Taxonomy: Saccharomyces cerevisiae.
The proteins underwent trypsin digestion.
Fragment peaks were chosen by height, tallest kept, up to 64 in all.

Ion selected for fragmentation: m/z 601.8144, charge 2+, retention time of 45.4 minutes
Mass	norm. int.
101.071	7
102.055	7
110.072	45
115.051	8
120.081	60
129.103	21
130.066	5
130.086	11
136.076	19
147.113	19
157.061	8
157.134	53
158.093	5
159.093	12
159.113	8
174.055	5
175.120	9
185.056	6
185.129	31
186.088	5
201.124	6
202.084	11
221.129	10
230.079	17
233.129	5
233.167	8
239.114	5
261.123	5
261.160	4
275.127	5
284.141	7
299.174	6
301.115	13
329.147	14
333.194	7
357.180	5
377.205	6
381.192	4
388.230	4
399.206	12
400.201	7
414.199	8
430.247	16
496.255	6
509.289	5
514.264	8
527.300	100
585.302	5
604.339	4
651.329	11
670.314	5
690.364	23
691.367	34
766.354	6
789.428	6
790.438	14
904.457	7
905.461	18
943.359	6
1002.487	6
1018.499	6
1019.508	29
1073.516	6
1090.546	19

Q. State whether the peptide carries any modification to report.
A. Negative.

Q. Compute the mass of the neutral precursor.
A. 1201.614 Da, the result of (m/z minus 1.00728) times 2.

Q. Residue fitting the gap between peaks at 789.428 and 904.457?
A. Observed 115.029, residue mass 115.027, matched to aspartate (D).

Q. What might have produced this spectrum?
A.
#1 LANDVYPPWK, probability 99%

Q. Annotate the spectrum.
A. {"y1": 147.113, "y2": 333.194, "y3": 430.247, "y4": 527.300, "y5": 690.364, "y6": 789.428, "y7": 904.457, "y8": 1018.499, "b2": 185.129, "b3": 299.174, "b4": 414.199, "y1-H2O": 129.103, "y1-NH3": 130.086, "y4-H2O": 509.289, "a2": 157.134, "int. AND": 301.115, "int. NDV": 329.147, "int. PPW": 381.192, "imm(Y)": 136.076, "imm(W)": 159.093}

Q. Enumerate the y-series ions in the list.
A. y1, y2, y3, y4, y5, y6, y7 and y8.

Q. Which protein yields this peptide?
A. Vacuolar transporter chaperone 3 complex subunit 3 (VTC3, Q02725), residues 7 to 16.

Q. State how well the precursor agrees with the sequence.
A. That is an error of +0.9 ppm, since the calculated m/z is 601.8139.